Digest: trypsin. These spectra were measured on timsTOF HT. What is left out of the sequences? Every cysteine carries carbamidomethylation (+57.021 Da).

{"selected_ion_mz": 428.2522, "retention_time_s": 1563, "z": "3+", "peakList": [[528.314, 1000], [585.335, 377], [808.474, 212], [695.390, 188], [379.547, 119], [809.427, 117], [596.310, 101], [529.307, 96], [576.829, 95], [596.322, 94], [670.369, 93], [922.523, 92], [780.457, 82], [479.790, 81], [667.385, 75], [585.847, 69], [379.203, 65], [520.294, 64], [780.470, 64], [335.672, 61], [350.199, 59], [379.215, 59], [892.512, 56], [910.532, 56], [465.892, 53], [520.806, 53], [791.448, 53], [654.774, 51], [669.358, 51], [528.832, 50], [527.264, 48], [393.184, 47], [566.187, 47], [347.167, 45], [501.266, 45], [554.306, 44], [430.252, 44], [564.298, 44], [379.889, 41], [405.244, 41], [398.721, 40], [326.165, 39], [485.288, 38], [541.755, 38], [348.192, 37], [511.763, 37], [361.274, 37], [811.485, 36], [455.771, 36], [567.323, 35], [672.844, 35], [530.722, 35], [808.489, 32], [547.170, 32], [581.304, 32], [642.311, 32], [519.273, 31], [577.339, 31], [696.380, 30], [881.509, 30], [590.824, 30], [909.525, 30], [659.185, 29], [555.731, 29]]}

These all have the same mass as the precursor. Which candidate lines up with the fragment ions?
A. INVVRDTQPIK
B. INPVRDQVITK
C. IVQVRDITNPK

B, peptide INPVRDQVITK.

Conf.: 0.98
Annotation: b6^2 (348.192); y7^2 (430.252); y8^2 (479.790); y9^2 (528.314); y10-NH3^2 (576.829); y10^2 (585.335); a6 (667.385); b6 (695.390); b8 (922.523)